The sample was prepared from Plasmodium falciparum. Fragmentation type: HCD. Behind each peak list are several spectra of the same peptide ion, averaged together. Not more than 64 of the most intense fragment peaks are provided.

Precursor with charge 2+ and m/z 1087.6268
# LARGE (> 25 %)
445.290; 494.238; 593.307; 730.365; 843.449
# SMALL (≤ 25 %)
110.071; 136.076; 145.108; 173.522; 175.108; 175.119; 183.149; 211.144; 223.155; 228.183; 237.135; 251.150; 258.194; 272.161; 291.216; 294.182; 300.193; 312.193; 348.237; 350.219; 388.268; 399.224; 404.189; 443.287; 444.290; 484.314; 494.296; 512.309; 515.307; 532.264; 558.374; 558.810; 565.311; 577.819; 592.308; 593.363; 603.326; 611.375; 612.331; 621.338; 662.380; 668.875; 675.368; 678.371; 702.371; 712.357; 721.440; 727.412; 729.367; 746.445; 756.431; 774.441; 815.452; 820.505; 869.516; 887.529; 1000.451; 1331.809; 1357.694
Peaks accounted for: y1 291.22, y2 348.24, y3 445.29, y4 558.37, y5 721.44, y6 820.51, y11 1331.81, b3 494.24, b4 593.31, b5 730.37, b6 843.45, b9^2 577.82, b10^2 621.34, b12^2 727.41, b5-H2O 712.36, b10-H2O^2 612.33, b11-H2O^2 668.88, a4 565.31, a5 702.37, a6 815.45, IP-CO internal 183.15, IP internal 211.14, HI-CO internal 223.16, VH internal 237.14, HI internal 251.15, PLT-H2O internal 294.18, SLV internal 300.19, PLT internal 312.19, VHI internal 350.22, PLTS internal 399.22, PLTSL internal 512.31, PLTSLV internal 611.38, immonium H 110.07, immonium Y 136.08, cleaved tag 145.11
Best candidate: [iTRAQ4plex]-SFDVHIPLTSLVYIPGK[iTRAQ4plex]
Probability correct: 99%
Elemental formula: C98[13C]6H164N22[15N]2O26
Theoretical neutral mass: 2173.2391 Da
Explained intensity: 82%